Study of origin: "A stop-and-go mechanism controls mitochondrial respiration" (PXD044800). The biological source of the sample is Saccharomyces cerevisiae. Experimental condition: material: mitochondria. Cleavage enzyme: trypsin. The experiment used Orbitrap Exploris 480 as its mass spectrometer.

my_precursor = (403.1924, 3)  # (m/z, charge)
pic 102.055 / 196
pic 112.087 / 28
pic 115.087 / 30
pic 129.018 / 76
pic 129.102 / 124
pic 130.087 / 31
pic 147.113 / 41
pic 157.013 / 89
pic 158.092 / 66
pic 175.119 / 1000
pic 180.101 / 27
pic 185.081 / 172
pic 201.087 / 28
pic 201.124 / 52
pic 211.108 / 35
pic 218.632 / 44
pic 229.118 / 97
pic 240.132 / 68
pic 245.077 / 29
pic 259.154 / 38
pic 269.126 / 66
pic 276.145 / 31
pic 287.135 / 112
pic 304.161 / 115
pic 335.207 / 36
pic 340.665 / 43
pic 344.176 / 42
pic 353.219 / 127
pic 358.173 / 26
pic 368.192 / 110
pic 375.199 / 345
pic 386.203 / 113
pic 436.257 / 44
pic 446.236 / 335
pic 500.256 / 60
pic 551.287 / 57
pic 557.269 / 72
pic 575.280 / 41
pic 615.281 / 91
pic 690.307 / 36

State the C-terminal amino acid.
Arginine (R)

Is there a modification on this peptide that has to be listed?
Yes, list oxidation on M4.

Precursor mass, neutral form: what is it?
1206.555 Da, where the mass equals 3 times (m/z − 1.00728).

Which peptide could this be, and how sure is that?
EKIM[+15.9949]DEAAER, 0.99

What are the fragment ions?
175.119: y1 | 304.161: y2 | 375.199: y3 | 446.236: y4 | 575.280: y5 | 690.307: y6 | 158.092: y1-17 | 287.135: y2-17 | 358.173: y3-17 | 557.269: y5-18 | 240.132: b2-18 | 353.219: b3-18 | 500.256: b4-18 | 615.281: b5-18 | 102.055: a1 | 201.087: internal-EA | 245.077: internal-DE | 112.087: immonium R-17

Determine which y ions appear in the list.
y1, y2, y3, y4, y5 and y6.

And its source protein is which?
Uncharacterized protein YBR255C-A (YBR255C-A, Q3E776), residues 95 to 104.

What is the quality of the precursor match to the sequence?
m/z calculated: 403.1923. Resulting error: +0.3 ppm.

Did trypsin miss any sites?
Cleavage was missed after K2, for a total of 1.